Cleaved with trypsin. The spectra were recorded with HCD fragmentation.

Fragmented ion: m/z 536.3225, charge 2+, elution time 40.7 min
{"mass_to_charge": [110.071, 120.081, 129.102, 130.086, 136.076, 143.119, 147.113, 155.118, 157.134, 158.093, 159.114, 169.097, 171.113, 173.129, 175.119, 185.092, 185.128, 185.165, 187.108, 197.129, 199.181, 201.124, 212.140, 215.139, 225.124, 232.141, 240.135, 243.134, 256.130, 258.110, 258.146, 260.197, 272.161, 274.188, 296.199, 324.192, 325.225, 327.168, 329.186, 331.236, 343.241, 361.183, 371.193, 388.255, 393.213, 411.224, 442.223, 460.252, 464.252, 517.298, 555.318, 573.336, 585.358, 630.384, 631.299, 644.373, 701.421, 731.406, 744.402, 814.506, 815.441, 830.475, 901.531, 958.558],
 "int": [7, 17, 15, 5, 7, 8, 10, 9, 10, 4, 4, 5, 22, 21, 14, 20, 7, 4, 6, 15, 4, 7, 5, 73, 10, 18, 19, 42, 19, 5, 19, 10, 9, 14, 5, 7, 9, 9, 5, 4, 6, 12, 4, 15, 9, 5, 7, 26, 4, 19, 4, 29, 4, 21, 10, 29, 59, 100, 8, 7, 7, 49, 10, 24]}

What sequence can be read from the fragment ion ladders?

Neutral precursor mass: 1070.630 Da, from m/z 536.3225 at charge 2+.

y series read C-terminus first; origin at water plus a proton (19.018):
y1 147.113: +128.095 = K
y2 260.197: +113.084 = L/I
y3 331.236: +71.039 = A
y4 388.255: +57.019 = G
y5 517.298: +129.043 = E
y6 630.384: +113.086 = L/I
y7 701.421: +71.037 = A
y8 814.506: +113.085 = L/I
y9 901.531: +87.025 = S
y10 958.558: +57.027 = G
Last y ion to whole peptide (MH+): 113.08 = L/I

b series, N-terminal end first, starting from the mass of a proton (1.007):
b2 171.113: +170.106 = a mass that would fit A + V, or G + L/I
b3 258.146: +87.033 = S

The match is the peptide LGSIAIEGALK. Its calculated mass is 1070.634 Da. Telling L from I takes more than these masses.

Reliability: 99%
Explained peaks: 129.102 is y1-H2O, 130.086 is y1-NH3, 143.119 is a2, 147.113 is y1, 171.113 is b2, 240.135 is b3-H2O, 258.110 is int EGA, 258.146 is b3, 260.197 is y2, 272.161 is int SIA, 331.236 is y3, 371.193 is int AIEG, 388.255 is y4, 517.298 is y5, 630.384 is y6, 701.421 is y7, 814.506 is y8, 901.531 is y9, 958.558 is y10